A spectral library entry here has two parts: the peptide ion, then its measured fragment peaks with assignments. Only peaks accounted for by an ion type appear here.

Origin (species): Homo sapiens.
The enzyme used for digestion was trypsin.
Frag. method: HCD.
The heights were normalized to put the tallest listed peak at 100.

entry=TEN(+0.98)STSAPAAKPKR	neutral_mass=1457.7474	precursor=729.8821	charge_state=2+
Peak m/z | RelativeIntensity [%] | annotation
---: | ---: | ---:
1228.665 | 15 | y12
1113.637 | 8 | y11
1026.607 | 16 | y10
925.558 | 34 | y9
838.526 | 24 | y8
767.489 | 100 | y7
750.466 | 4 | y7-NH3
674.265 | 4 | b7-H2O
670.438 | 4 | y6
614.836 | 6 | y12++
599.398 | 5 | y5
557.322 | 5 | y11++
528.362 | 9 | y4
516.195 | 3 | b5-H2O
504.799 | 2 | y10-H2O++
463.282 | 3 | y9++
433.156 | 5 | b4
419.766 | 5 | y8++
415.146 | 9 | b4-H2O
400.267 | 24 | y3
384.248 | 11 | y7++
383.238 | 3 | y3-NH3
368.230 | 6 | int. PAAK
346.125 | 17 | b3
328.115 | 5 | b3-H2O
245.076 | 4 | int. EN(+0.98)
240.134 | 4 | int. APA
231.098 | 19 | b2
227.066 | 3 | int. EN(+0.98)-H2O
203.103 | 21 | a2
203.066 | 2 | int. N(+0.98)S
175.119 | 12 | y1
Certainty: almost certain

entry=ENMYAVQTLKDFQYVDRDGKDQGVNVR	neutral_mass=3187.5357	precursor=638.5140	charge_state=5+
Peak m/z | RelativeIntensity [%] | annotation
---: | ---: | ---:
948.468 | 17 | y16++
884.453 | 44 | y23+++
860.778 | 28 | y22+++
827.752 | 45 | y21+++
810.902 | 36 | y14++
785.065 | 55 | y20+++
751.385 | 27 | y19+++
729.374 | 19 | y13++
713.688 | 31 | y18+++
672.377 | 34 | y6
544.321 | 32 | y5
520.184 | 19 | b4-H2O
486.767 | 24 | y9++
357.121 | 49 | b3-H2O
244.092 | 51 | b2
226.082 | 61 | b2-H2O
136.075 | 100 | imm. Y
120.081 | 30 | imm. F
104.053 | 51 | imm. M
102.055 | 21 | a1
101.071 | 21 | imm. Q
Certainty: almost certain

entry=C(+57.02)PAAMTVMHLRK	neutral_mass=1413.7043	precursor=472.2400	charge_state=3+
Peak m/z | RelativeIntensity [%] | annotation
---: | ---: | ---:
1086.594 | 12 | y9
1015.556 | 19 | y8
884.516 | 49 | y7
783.472 | 43 | y6
713.311 | 12 | b7-H2O
684.399 | 95 | y5
632.255 | 13 | b6
614.242 | 29 | b6-H2O
553.358 | 98 | y4
531.208 | 7 | b5
416.299 | 44 | y3
400.165 | 17 | b4
329.129 | 37 | b3
303.214 | 14 | y2
240.135 | 33 | int. PAA
230.096 | 16 | a2
147.113 | 52 | y1
133.043 | 100 | a1
130.087 | 33 | y1-NH3
129.103 | 71 | y1-H2O
110.072 | 53 | imm. H
Certainty: highly likely

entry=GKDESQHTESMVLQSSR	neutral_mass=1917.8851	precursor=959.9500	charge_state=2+
Peak m/z | RelativeIntensity [%] | annotation
---: | ---: | ---:
1274.616 | 100 | y11
1137.556 | 76 | y10
1036.507 | 39 | y9
1012.430 | 13 | b9
951.440 | 45 | p-NH3++
950.935 | 17 | p-H2O++
907.465 | 59 | y8
883.387 | 18 | b8
782.342 | 52 | b7
689.396 | 15 | y6
645.284 | 14 | b6
590.326 | 59 | y5
477.245 | 22 | y4
349.183 | 20 | y3
175.119 | 21 | y1
110.072 | 6 | imm. H
Certainty: almost certain